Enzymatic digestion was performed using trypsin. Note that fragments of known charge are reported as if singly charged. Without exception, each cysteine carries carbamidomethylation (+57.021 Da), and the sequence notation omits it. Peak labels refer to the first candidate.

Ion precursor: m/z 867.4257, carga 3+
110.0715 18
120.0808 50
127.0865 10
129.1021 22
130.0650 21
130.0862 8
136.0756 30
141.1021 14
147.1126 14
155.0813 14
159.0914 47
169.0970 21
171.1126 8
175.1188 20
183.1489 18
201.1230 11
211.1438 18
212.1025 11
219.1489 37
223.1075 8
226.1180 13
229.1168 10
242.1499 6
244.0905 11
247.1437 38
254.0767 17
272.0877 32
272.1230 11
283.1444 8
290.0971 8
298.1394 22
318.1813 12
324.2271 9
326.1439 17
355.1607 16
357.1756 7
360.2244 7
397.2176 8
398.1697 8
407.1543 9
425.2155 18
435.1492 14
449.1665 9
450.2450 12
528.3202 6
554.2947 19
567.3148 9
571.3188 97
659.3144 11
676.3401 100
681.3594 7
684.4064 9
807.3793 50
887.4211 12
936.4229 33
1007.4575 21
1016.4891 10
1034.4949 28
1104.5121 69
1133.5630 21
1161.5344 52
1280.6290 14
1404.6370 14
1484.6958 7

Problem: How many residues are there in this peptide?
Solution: 23 residues in total.

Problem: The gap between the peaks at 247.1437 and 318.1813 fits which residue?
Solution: The match is alanine (A): gap 71.0376, residue mass 71.0371.

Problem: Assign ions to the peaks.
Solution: y1+ +R at 175.1188 | y3+ +QF at 450.2450 | y5+ +PE at 676.3401 | y6+ +M at 807.3793 | y7+ +E at 936.4229 | y8+ +A at 1007.4575 | y9+ +P at 1104.5121 | y10+ +G at 1161.5344 | y12+ +GW at 1404.6370 | b2+ +FV at 247.1437 | b3+ +A at 318.1813 | b5+ +PI at 528.3202 | y5-NH3+ at 659.3144 | a2+ at 219.1489 | internal GP-CO at 127.0865 | internal AP-CO at 141.1021 | internal GP at 155.0813 | internal AP at 169.0970 | internal VA at 171.1126 | internal PI-CO at 183.1489 | internal PI at 211.1438 | internal NP at 212.1025 | internal GPA at 226.1180 | internal IQ at 242.1499 | internal QD at 244.0905 | internal PAE at 298.1394 | internal PII at 324.2271 | internal PEQ at 355.1607 | internal IQD at 357.1756 | internal PIIQD at 567.3148 | internal PIIQDN at 681.3594 | immonium F at 120.0808 | immonium W at 159.0914

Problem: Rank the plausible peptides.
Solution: FVAPIIQDNPTGWGPAEMPEQFR
Estimated confidence: 0.99

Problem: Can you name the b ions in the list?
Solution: b2, b3 and b5.

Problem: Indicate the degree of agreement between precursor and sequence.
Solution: Since the calculated m/z is 867.4249, the error works out to +0.9 ppm.

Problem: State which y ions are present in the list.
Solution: y1, y3, y5, y6, y7, y8, y9, y10 and y12.